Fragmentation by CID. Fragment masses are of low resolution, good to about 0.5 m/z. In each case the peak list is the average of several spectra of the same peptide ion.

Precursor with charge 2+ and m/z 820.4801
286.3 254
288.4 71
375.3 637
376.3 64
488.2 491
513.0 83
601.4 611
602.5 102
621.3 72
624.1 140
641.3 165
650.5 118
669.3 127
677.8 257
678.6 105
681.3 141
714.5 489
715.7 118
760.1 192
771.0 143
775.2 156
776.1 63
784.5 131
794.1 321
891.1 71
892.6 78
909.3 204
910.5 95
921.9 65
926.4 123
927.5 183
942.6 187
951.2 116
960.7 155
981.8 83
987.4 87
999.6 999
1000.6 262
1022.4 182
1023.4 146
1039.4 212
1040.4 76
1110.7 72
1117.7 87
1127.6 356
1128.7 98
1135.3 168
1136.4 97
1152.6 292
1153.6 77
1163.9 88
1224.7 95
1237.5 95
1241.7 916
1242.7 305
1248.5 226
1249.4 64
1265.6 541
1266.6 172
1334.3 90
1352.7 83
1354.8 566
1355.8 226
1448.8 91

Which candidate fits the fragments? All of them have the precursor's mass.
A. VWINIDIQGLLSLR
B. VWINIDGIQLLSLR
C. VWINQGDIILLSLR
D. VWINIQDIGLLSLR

The answer is C, VWINQGDIILLSLR. How many b and y ions match? 16 for A, 16 for B, 21 for C and 16 for D.

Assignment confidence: 0.99
Matched peaks:
999.6: y9
1241.7: y11
375.3: y3
601.4: y5
1354.8: y12
1265.6: b11
488.2: y4
714.5: y6
1127.6: y10
1242.7: y11+i
1152.6: b10
1000.6: y9+i
677.8: y12(2+)
1355.8: y12+i
1039.4: b9
942.6: y8
1266.6: b11+i
641.3: b5
771.0: y13(2+)
681.3: b6-NH3
926.4: b8
602.5: y5+i
1128.7: y10+i
1224.7: y11-NH3
1448.8: b13-NH3
1352.7: b12
1153.6: b10+i
1040.4: b9+i
1110.7: y10-NH3
621.3: y11(2+)
376.3: y3+i